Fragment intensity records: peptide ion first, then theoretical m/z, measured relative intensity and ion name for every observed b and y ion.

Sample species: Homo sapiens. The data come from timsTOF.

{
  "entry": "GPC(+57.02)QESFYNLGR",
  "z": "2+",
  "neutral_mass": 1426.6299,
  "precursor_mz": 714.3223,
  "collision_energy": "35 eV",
  "MZ": [856.4312, 622.3307, 315.1122, 1113.5323, 345.2245, 572.2133, 985.4738, 769.3992, 806.3138, 659.2454, 459.2674, 443.1707, 1273.5630],
  "height": [999, 788, 760, 742, 641, 623, 578, 522, 458, 449, 403, 257, 257],
  "annotation": ["y7", "y5", "b3", "y9", "y3", "b5", "y8", "y6", "b7", "b6", "y4", "b4", "y10"]
}

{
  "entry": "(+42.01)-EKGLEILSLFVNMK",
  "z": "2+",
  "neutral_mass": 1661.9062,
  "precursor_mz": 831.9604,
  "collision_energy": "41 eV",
  "MZ": [599.3035, 712.3876, 951.5332, 825.4716, 1064.6173, 838.4492, 357.1768, 1193.6599],
  "height": [999, 543, 434, 417, 368, 329, 274, 198],
  "annotation": ["b5", "b6", "y8", "b7", "y9", "y7", "b3", "y10"]
}

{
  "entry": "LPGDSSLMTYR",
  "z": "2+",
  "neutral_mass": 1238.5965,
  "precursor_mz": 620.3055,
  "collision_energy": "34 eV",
  "MZ": [570.2704, 1029.4669, 383.1925, 770.3865, 557.2566, 857.4186, 683.3545, 439.2299, 1126.5198],
  "height": [999, 879, 760, 598, 350, 333, 290, 239, 230],
  "annotation": ["y4", "y9", "b4", "y6", "b6", "y7", "y5", "y3", "y10"]
}

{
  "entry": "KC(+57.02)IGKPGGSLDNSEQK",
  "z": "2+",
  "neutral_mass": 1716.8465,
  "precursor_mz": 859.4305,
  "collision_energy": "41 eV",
  "MZ": [587.3334, 605.2889, 833.4000, 684.3862, 459.2384, 404.2140, 1429.7281, 275.1714, 402.2169, 920.4319, 720.3159, 798.4291, 1316.6440, 1131.5277, 885.4611, 1034.4749],
  "height": [999, 683, 607, 562, 552, 547, 432, 402, 397, 311, 291, 266, 266, 251, 161, 115],
  "annotation": ["b5", "y5", "y7", "b6", "b4", "y3", "y14", "y2", "b3", "y8", "y6", "b8", "y13", "y11", "b9", "y10"]
}

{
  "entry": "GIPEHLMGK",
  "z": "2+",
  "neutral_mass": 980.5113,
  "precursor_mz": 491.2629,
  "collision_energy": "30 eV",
  "MZ": [714.3604, 585.3177, 448.2588, 335.1747, 647.3511, 811.4131, 397.2082, 204.1343, 534.2671],
  "height": [999, 773, 477, 397, 372, 331, 310, 306, 237],
  "annotation": ["y6", "y5", "y4", "y3", "b6", "y7", "b4", "y2", "b5"]
}

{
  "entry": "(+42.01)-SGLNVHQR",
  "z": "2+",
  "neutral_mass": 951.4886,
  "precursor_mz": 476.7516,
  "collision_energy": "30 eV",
  "MZ": [539.3049, 513.2667, 175.1190, 823.4533, 653.3478, 440.2365],
  "height": [999, 894, 768, 757, 694, 547],
  "annotation": ["y4", "b5", "y1", "y7", "y5", "y3"]
}

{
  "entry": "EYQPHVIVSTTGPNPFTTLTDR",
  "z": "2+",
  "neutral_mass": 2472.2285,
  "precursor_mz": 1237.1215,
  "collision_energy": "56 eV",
  "MZ": [1161.5898, 655.2834, 754.3519, 504.2776, 1507.7388, 867.4359, 966.5043, 1218.6113, 421.1718],
  "height": [999, 732, 672, 620, 482, 448, 413, 379, 86],
  "annotation": ["y10", "b5", "b6", "y4", "y14", "b7", "b8", "y11", "b3"]
}

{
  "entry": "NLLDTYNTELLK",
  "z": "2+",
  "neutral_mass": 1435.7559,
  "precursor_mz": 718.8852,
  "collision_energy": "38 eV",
  "MZ": [228.1343, 880.4775, 717.4141, 1096.5521, 502.3235, 557.2930, 935.4469, 1209.6361, 1064.4895, 720.3563, 341.2183, 981.5251, 603.3712, 373.2809, 1177.5735],
  "height": [999, 894, 747, 739, 690, 601, 455, 414, 398, 390, 382, 325, 309, 211, 179],
  "annotation": ["b2", "y7", "y6", "y9", "y4", "b5", "b8", "y10", "b9", "b6", "b3", "y8", "y5", "y3", "b10"]
}

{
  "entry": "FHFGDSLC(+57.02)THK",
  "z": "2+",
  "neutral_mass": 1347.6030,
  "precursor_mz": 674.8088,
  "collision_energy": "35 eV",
  "MZ": [285.1346, 917.4146, 385.2194, 1064.4829, 489.2245, 745.3661, 432.2030, 658.3341, 1065.4458, 964.3982, 284.1717, 604.2514, 860.3931, 545.2501],
  "height": [999, 910, 886, 878, 838, 660, 637, 580, 524, 516, 435, 346, 250, 242],
  "annotation": ["b2", "y8", "y3", "y9", "b4", "y6", "b3", "y5", "b9", "b8", "y2", "b5", "y7", "y4"]
}

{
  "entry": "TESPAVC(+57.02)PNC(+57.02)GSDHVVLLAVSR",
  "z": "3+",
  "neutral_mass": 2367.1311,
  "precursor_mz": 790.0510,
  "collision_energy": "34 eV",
  "MZ": [757.4930, 1026.0117, 231.0975, 977.4853, 812.4172, 585.2878, 745.3185, 892.4326, 432.2565, 486.2195, 658.4246, 941.9667, 1195.6793],
  "height": [999, 828, 742, 723, 676, 590, 580, 552, 523, 495, 476, 314, 257],
  "annotation": ["y7", "y19++", "b2", "y18++", "y15++", "b6", "b7", "y16++", "y4", "b5", "y6", "y17++", "y11"]
}

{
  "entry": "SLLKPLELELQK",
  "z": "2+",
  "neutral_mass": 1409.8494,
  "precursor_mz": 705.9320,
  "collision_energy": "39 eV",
  "MZ": [969.5615, 759.4247, 630.3821, 517.2980, 1136.6925, 1097.6565, 539.3552, 894.5659, 388.2554, 872.5088],
  "height": [999, 448, 435, 415, 389, 337, 279, 195, 182, 123],
  "annotation": ["y8", "y6", "y5", "y4", "b10", "y9", "b5", "b8", "y3", "y7"]
}